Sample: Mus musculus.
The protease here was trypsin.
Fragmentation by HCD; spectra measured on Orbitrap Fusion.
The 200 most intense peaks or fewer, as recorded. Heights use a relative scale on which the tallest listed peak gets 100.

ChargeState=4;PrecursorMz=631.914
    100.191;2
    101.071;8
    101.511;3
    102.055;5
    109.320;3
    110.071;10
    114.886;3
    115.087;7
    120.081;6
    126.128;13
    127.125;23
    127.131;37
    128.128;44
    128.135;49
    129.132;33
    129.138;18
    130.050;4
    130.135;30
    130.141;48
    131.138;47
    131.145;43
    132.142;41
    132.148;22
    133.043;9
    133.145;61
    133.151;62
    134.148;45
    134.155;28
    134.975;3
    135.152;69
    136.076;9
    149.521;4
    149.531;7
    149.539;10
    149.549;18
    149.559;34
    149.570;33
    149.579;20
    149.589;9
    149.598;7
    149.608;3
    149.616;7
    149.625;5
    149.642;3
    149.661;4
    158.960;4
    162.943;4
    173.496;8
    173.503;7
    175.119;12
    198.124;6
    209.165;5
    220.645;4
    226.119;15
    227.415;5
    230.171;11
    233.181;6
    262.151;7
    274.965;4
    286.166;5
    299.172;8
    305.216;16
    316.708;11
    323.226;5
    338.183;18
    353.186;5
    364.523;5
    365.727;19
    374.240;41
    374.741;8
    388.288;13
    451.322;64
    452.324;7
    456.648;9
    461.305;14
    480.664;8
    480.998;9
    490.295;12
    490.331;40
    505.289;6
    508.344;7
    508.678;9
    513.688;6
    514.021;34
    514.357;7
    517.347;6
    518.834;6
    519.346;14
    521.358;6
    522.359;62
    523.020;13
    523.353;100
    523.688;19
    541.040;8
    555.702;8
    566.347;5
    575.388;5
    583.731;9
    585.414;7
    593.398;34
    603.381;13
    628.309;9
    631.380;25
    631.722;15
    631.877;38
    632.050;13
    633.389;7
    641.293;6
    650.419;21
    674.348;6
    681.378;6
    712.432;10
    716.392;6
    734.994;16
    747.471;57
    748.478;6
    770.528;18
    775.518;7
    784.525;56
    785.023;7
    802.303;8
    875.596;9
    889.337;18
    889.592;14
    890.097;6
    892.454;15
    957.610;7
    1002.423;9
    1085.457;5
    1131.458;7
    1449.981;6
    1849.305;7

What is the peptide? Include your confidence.
[TMTpro]-K[TMTpro]K[TMTpro]PTTVPLPQAK[TMTpro]
Confidence: 99%

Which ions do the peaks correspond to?
* 101.07 = immonium Q
* 126.13 = reporter
* 127.13 = reporter
* 127.13 = reporter
* 128.13 = reporter
* 128.14 = reporter
* 129.13 = reporter
* 129.14 = reporter
* 130.14 = reporter
* 130.14 = reporter
* 131.14 = reporter
* 131.15 = reporter
* 132.14 = reporter
* 132.15 = reporter
* 133.15 = reporter
* 133.15 = reporter
* 134.15 = reporter
* 134.16 = reporter
* 135.15 = reporter
* 198.12 = internal-PQ-CO
* 226.12 = internal-PQ
* 305.22 = tag ion
* 365.73 = y_4-NH3++
* 374.24 = y_4++
* 374.74 = y_4++ iso1
* 451.32 = y_1
* 452.32 = y_1 iso1
* 456.65 = b_4+++
* 490.33 = b_5+++
* 522.36 = y_2
* 523.35 = b_6+++
* 523.69 = b_6+++ iso1
* 555.70 = b_7+++
* 585.41 = b_2++
* 593.40 = b_8+++
* 650.42 = y_3
* 734.99 = b_5++
* 747.47 = y_4
* 748.48 = y_4 iso1
* 775.52 = b_6-H2O++
* 784.53 = b_6++
* 785.02 = b_6++ iso1
* 889.59 = b_8++
* 890.10 = b_8++ iso1
* 957.61 = y_6

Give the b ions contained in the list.
b2, b4, b5, b6, b7 and b8.